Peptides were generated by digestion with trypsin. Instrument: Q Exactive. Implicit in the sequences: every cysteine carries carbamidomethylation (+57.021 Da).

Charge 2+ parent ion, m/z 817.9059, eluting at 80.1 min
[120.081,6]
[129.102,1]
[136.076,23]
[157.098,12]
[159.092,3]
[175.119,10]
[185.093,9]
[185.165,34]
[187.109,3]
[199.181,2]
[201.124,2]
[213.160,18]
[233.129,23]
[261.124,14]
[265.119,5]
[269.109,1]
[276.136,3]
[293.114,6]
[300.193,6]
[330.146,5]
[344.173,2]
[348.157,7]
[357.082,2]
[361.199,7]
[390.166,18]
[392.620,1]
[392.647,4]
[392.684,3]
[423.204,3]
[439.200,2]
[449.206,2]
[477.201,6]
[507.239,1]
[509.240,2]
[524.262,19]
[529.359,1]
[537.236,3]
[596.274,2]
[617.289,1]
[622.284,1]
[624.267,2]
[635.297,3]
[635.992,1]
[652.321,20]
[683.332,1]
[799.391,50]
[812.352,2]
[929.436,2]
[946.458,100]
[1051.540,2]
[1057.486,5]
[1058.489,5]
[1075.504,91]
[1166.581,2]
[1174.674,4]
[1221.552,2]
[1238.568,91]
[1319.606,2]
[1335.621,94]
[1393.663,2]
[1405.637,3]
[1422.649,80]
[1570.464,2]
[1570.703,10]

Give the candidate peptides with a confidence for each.
1. LVSPYEFFQYWR: 99%

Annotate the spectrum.
  120.081 F immonium
  136.076 Y immonium
  157.098 internal SP-CO
  159.092 W immonium
  175.119 y(1)
  185.093 internal SP
  185.165 a(2)
  187.109 internal VS
  213.160 b(2)
  233.129 internal PY-CO
  261.124 internal PY
  265.119 internal YE-CO
  276.136 internal FQ
  293.114 internal YE
  300.193 b(3)
  330.146 internal SPY-H2O
  344.173 y(2)-NH3
  348.157 internal SPY
  361.199 y(2)
  390.166 internal PYE
  423.204 internal FFQ
  439.200 internal FQY
  477.201 internal SPYE
  507.239 y(3)-NH3
  524.262 y(3)
  537.236 internal PYEF
  635.297 y(4)-NH3
  652.321 y(4)
  799.391 y(5)
  929.436 y(6)-NH3
  946.458 y(6)
  1057.486 y(7)-H2O
  1058.489 y(7)-H2O M+1
  1075.504 y(7)
  1238.568 y(8)
  1335.621 y(9)
  1405.637 y(10)-NH3
  1422.649 y(10)

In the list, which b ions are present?
b2 and b3.